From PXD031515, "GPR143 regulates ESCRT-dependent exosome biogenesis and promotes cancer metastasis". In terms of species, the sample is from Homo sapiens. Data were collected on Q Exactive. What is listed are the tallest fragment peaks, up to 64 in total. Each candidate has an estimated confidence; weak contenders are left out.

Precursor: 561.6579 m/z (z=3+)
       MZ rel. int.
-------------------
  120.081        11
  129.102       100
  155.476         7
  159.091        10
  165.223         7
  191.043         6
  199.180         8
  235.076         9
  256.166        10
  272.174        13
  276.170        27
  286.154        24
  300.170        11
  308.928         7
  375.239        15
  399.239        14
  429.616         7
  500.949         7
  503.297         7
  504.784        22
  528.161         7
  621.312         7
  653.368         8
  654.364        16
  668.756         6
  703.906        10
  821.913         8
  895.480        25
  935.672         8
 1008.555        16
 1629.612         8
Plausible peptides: no reliable match
Neutral mass: 1681.952 Da